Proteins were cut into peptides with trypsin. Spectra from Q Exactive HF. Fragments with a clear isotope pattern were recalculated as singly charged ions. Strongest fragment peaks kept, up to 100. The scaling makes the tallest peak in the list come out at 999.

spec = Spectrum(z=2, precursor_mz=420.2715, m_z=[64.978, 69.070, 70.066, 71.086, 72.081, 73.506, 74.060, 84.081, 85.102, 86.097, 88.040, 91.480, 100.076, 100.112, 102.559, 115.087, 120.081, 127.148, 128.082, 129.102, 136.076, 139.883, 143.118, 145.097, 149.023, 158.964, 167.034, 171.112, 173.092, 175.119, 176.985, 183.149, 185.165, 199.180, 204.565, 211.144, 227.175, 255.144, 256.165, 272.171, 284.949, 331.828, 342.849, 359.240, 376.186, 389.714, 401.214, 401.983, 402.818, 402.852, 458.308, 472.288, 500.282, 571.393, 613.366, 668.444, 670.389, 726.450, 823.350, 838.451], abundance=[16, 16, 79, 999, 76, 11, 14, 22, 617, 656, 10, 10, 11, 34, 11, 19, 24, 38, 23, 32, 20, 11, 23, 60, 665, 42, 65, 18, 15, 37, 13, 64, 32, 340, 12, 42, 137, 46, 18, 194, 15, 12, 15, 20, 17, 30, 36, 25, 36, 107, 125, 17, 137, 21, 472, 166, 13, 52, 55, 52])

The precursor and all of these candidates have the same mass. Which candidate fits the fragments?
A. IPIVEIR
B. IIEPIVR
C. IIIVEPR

Answer: C

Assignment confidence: near certain, 99%
Peak labels: 86.097: L/I immonium, 613.366: y5, 199.180: a2, 272.171: y2, 227.175: b2, 500.282: y4, 70.066: P immonium, 72.081: V immonium, 726.450: y6, 255.144: y2-17, 175.119: y1, 401.214: y3